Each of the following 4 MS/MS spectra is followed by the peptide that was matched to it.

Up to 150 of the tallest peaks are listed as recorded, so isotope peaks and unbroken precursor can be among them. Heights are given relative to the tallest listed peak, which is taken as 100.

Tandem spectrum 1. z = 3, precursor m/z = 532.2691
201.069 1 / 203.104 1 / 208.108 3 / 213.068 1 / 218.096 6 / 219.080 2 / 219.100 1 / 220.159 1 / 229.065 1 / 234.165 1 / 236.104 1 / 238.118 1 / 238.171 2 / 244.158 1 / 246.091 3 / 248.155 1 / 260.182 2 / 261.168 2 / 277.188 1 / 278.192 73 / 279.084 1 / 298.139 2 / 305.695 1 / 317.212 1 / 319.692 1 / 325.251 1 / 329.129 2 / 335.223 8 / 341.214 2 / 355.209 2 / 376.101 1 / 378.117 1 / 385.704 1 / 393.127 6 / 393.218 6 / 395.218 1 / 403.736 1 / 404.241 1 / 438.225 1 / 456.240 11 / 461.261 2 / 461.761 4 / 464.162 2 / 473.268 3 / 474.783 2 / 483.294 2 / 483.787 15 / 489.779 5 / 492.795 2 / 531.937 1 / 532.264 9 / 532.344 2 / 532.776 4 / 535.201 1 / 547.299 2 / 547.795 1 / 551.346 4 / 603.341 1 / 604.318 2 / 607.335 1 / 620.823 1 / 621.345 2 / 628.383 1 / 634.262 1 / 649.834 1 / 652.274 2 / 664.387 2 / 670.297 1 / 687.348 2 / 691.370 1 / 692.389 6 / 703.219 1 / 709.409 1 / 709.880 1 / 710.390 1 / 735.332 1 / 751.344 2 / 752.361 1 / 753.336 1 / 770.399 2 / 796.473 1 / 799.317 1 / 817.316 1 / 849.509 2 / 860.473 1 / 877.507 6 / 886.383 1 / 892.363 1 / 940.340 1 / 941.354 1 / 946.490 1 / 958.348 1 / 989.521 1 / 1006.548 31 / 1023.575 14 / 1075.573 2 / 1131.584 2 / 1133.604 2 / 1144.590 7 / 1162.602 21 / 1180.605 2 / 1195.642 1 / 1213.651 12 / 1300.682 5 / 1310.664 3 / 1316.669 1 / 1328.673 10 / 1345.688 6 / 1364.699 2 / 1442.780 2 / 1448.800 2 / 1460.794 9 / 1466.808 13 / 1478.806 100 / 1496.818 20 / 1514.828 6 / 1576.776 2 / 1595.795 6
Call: R[+6.0201]R[+6.0201]PESAPAESS[+79.9663]PSK[+4.0251]
Confidence: 0.90
Competing matches: R[+6.0201]R[+6.0201]PESAPAES[+79.9663]SPSK[+4.0251] - 0.05
Elemental formula: C49[13C]12H100[2H]4N21O26P
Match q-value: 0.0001
Residues whose order the peaks leave open: P3-E4, S13-K14
Fragment matches (first sequence): b9 = 1006.548; b11-H3PO4 = 1162.602; y3 = 335.223; b8 = 877.507; b6-NH3 = 692.389; b4 = 551.346; b10-H2O = 1075.573; a8 = 849.509; y2 = 238.171; b5-NH3 = 621.345; b6^2 = 355.209; b10^2 = 547.299; b5^2 = 319.692; y4-H3PO4 = 404.241; b2 = 325.251; b6 = 709.409; b7^2 = 403.736; b9-NH3 = 989.521; y3-H2O = 317.212; b8-NH3 = 860.473; y2-H2O = 220.159; y8 = 886.383

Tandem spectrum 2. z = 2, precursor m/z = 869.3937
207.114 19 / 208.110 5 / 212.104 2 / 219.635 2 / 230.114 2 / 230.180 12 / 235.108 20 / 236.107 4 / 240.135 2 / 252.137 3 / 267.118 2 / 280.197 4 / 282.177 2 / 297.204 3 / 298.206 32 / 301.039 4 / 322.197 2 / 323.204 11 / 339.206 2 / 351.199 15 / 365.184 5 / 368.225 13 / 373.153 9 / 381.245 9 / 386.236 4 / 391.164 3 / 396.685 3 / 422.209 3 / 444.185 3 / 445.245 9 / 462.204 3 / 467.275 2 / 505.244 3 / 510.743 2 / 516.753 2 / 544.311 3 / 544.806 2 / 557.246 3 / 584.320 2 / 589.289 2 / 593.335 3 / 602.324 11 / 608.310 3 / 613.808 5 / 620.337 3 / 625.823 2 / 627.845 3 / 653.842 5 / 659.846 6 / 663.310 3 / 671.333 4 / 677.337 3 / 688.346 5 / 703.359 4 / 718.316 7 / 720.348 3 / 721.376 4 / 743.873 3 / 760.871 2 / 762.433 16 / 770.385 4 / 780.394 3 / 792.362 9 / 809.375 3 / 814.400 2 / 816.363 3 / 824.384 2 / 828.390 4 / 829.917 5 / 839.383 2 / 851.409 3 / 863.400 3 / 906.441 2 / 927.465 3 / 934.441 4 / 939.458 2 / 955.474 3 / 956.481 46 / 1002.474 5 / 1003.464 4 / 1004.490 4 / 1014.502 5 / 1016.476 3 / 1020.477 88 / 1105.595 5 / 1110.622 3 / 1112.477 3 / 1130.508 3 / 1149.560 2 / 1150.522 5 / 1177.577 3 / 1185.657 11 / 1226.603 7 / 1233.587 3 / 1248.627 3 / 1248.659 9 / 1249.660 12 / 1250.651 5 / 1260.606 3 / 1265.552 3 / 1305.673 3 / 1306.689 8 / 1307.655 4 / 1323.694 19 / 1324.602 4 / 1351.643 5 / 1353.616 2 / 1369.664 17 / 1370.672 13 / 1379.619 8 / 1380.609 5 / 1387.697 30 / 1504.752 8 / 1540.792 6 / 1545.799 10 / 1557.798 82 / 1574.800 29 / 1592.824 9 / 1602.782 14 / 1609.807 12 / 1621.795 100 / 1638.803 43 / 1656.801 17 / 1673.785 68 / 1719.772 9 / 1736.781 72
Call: YASS[+79.9663]PK[+4.0251]PNNSYM[+15.9949]FK[+4.0251]
Confidence: 0.95
Competing matches: YAS[+79.9663]SPK[+4.0251]PNNSYM[+15.9949]FK[+4.0251] - 0.05
Elemental formula: C74H101[2H]8N18O26PS
Residues whose order the peaks leave open: Y1-A2, S3-S4, P5-K6, P7-N8, N9-S10, F13-K14
Fragment matches (first sequence): y8 = 1020.477; y8-CH4SO = 956.481; y2 = 298.206; b2 = 235.108; a2 = 207.114; y10 = 1249.660; y10-CH4SO = 1185.657; y3 = 445.245; y6-NH3 = 792.362; y3-CH4SO = 381.245; b6 = 718.316; y11-H3PO4^2 = 659.846; y8-H2O = 1002.474; y2-H2O = 280.197; y8-NH3 = 1003.464; y12-H3PO4^2 = 703.359; b4-H3PO4 = 391.164; y4 = 608.310; y4-CH4SO = 544.311; y5-H2O = 677.337; y6 = 809.375; b6-H3PO4 = 620.337; b10-H2O = 1112.477; b10 = 1130.508; y8^2 = 510.743; b10-H3PO4^2 = 516.753

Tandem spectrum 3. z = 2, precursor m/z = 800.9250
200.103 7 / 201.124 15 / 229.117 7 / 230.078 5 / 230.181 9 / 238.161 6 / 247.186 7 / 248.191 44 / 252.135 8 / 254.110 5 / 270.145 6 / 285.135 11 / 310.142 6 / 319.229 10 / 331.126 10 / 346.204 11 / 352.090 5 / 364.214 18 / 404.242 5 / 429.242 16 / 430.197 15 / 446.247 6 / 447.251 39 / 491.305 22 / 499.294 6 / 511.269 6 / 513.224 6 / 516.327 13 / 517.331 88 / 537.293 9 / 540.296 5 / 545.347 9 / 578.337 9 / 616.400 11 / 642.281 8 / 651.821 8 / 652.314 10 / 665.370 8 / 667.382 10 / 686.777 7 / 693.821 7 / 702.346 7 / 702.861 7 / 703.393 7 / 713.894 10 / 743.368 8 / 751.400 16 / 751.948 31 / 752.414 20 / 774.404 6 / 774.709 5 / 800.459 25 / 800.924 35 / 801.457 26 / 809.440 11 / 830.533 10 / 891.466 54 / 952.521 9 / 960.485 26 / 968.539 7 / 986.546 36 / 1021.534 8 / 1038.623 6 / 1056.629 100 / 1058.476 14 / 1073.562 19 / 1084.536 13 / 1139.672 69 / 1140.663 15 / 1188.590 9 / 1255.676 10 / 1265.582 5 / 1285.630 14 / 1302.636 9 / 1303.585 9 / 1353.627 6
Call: SSGK[+4.0251]T[+79.9663]PETLVPTAPK[+4.0251]
Confidence: 0.99
Competing matches: nothing close
Elemental formula: C66H106[2H]8N17O26P
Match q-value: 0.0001
Residues whose order the peaks leave open: G3-K4, T8-L9, P11-T12, P14-K15
Fragment matches: y10 = 1056.629; y5 = 517.331; y11-H3PO4 = 1139.672; y2 = 248.191; b5-H3PO4 = 447.251; b10-H3PO4 = 986.546; precursor^2 = 800.924; b4 = 364.214; b10 = 1084.536; b4-H2O = 346.204; y6 = 616.400; y3 = 319.229; y8 = 830.533; y13^2 = 713.894; y2-H2O = 230.181; b6 = 642.281; int. PTA-H2O = 252.135; int. PTA = 270.145; y10-H2O = 1038.623

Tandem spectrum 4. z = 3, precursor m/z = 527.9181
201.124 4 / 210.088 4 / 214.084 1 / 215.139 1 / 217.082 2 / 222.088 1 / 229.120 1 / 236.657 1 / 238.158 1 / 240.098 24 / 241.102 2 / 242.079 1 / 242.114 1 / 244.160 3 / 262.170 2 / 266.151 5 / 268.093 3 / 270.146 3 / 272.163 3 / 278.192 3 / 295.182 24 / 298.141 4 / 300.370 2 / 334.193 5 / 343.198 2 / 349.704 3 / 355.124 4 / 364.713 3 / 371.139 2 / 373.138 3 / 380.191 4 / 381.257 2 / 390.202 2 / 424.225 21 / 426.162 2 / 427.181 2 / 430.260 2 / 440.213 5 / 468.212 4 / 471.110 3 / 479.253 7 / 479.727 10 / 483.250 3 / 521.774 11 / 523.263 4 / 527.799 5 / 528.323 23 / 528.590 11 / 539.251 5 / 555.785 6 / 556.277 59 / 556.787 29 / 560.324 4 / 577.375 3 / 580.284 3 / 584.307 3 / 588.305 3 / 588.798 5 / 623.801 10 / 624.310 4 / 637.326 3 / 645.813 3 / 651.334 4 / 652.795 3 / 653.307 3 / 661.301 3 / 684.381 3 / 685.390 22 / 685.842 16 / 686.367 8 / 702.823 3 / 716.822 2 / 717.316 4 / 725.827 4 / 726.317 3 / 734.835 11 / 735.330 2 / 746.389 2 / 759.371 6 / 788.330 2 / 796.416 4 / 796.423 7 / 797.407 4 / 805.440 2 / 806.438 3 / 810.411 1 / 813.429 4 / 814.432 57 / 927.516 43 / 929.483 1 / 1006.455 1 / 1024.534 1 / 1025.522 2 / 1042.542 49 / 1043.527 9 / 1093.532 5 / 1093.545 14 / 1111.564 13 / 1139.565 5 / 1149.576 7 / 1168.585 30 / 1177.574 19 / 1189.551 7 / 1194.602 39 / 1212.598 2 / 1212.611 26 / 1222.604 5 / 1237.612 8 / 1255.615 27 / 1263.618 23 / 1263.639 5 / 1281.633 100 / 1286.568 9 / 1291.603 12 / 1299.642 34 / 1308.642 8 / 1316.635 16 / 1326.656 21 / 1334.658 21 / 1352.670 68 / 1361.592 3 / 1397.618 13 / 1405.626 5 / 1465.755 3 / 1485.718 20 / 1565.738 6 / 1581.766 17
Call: LASTS[+79.9663]DIEEK[+4.0251]ENR[+6.0201]
Confidence: 0.90
Competing matches: LAST[+79.9663]SDIEEK[+4.0251]ENR[+6.0201] - 0.05
Elemental formula: C54[13C]6H99[2H]4N18O29P
Residues whose order the peaks leave open: T4-S5, E9-K10, N12-R13
Fragment matches (first sequence): y6 = 814.432; y8 = 1042.542; y7 = 927.516; y11-H3PO4 = 1299.642; y10-H3PO4 = 1212.611; y2 = 295.182; y5 = 685.390; y3 = 424.225; y12-H3PO4^2 = 685.842; y11 = 1397.618; y9-H3PO4 = 1111.564; y12^2 = 734.835; y8^2 = 521.774; y6-H2O = 796.423; y5-H2O^2 = 334.193; y12-H2O^2 = 725.827; y6-NH3 = 797.407; b3 = 272.163; int. STS[+79.9663]D = 471.110; y12-NH3^2 = 726.317; y8-NH3 = 1025.522; y5^2 = 343.198; y12^2 13C = 735.330; y8-H2O = 1024.534

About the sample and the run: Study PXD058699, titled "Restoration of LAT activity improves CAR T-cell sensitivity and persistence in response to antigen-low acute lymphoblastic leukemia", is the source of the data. The sample was prepared from Homo sapiens. Protease used: trypsin. The mass spectrometer used for acquisition was Q Exactive HF-X. These are deconvoluted peaks, so an ion of higher charge, the precursor included, can appear at its 1+ m/z.